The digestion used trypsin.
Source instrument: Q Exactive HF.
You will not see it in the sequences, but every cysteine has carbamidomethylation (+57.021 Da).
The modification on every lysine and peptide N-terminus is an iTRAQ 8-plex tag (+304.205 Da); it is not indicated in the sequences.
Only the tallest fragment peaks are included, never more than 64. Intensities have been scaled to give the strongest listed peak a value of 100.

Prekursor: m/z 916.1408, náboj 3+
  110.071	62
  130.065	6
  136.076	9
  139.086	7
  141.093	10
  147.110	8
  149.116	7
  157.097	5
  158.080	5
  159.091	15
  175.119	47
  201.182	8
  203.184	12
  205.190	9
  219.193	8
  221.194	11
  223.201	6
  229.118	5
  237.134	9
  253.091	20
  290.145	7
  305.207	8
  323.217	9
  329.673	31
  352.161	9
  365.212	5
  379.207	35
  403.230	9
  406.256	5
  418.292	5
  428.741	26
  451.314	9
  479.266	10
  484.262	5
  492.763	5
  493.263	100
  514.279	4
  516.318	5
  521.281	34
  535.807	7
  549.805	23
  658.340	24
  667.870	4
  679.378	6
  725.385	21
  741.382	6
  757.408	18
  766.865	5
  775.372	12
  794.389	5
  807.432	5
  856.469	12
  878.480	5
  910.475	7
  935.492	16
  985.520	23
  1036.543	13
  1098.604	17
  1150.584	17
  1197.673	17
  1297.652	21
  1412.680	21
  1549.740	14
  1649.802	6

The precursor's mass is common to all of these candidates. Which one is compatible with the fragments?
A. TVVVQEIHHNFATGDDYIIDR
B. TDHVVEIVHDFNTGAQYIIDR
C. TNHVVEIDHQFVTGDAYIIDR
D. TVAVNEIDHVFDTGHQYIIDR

B.

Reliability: 0.99
Identified fragments:
| m/z | ion |
|---|---|
| 110.071 | Imm-H |
| 136.076 | Imm-Y |
| 175.119 | y1 |
| 229.118 | int. VE |
| 237.134 | int. HV |
| 253.091 | int. DH |
| 290.145 | y2 |
| 329.673 | b3^2+ |
| 352.161 | int. DHV |
| 379.207 | b4^2+ |
| 403.230 | y3 |
| 406.256 | b1 |
| 428.741 | b5^2+ |
| 484.262 | b6-H2O^2+ |
| 493.263 | b6^2+ |
| 516.318 | y4 |
| 521.281 | b2 |
| 549.805 | b7^2+ |
| 658.340 | b3 |
| 667.870 | b9^2+ |
| 679.378 | y5 |
| 725.385 | b10^2+ |
| 757.408 | b4 |
| 766.865 | y13-NH3^2+ |
| 775.372 | y13^2+ |
| 807.432 | y6 |
| 856.469 | b5 |
| 878.480 | y7 |
| 910.475 | precursor-NH3^3+ |
| 935.492 | y8 |
| 985.520 | b6 |
| 1036.543 | y9 |
| 1098.604 | b7 |
| 1150.584 | y10 |
| 1197.673 | b8 |
| 1297.652 | y11 |
| 1412.680 | y12 |
| 1549.740 | y13 |